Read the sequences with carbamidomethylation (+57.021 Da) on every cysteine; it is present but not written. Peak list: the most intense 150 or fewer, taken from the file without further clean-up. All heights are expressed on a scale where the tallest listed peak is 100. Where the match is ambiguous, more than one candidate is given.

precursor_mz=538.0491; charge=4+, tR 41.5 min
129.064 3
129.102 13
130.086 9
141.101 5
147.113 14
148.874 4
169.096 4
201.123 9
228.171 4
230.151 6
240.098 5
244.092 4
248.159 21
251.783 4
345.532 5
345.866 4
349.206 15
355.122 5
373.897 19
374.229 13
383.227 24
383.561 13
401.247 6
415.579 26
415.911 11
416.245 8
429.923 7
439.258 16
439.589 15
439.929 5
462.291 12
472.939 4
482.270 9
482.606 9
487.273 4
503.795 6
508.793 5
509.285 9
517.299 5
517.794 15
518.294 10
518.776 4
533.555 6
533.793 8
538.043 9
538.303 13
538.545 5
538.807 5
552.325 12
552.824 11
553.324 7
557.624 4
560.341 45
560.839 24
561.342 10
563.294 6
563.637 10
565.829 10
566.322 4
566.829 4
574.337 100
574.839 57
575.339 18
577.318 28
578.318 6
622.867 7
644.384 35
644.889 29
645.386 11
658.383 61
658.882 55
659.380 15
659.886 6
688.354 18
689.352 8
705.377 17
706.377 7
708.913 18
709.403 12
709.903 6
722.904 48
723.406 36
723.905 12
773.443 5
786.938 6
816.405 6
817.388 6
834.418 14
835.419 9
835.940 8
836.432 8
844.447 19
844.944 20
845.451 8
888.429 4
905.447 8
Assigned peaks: 147.113 y1, 248.159 y2, 349.206 y3, 462.291 y4, 577.318 y5, 705.377 y6, 834.418 y7, 905.447 y8, 517.794 b9++, 345.532 b9+++, 574.337 b10++, 383.227 b10+++, 622.867 b11++, 415.579 b11+++, 658.383 b12++, 439.258 b12+++, 722.904 b13++, 482.270 b13+++, 786.938 b14++, 844.447 b15++, 563.294 b15+++, 129.102 y1-H2O, 130.086 y1-NH3, 230.151 y2-H2O, 688.354 y6-NH3, 816.405 y7-H2O, 817.388 y7-NH3, 888.429 y8-NH3, 517.299 b5-H2O, 508.793 b9-H2O++, 509.285 b9-NH3++, 565.829 b10-NH3++, 835.940 b15-NH3++, 533.793 prec-NH3++++, 538.043 prec++++, 141.101 PA-CO internal, 169.096 PA internal, 244.092 QD internal, 345.866 b9+++ M+1, 383.561 b10+++ M+1, 415.911 b11+++ M+1, 416.245 b11+++ M+2, 439.589 b12+++ M+1, 482.606 b13+++ M+1, 518.294 b9++ M+1, 574.839 b10++ M+1, 575.339 b10++ M+2, 578.318 y5 M+1, 658.882 b12++ M+1, 659.380 b12++ M+2, 659.886 b12++ M+3, 689.352 y6-NH3 M+1, 706.377 y6 M+1, 723.406 b13++ M+1, 723.905 b13++ M+2, 835.419 y7 M+1, 844.944 b15++ M+1, 845.451 b15++ M+2
Peptide: HGLRALRETLPAEQDLTTK
Reliability: 0.99
Modified residues: none
Molecular formula: C92H157N29O30
Precursor mass error: +1.0 ppm
Bond coverage: 10 of 18
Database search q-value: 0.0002
From protein: Proteasome subunit alpha type-1 (PSMA1, P25786)
Position in protein: 190-208
Protein's organism: Homo sapiens
Neutral mass: 2148.167 Da

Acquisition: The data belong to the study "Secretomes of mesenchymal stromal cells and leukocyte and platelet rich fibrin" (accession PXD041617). Sample organism: Homo sapiens. Digestion: trypsin. The instrument was LTQ Orbitrap Elite, and the fragmentation method was HCD.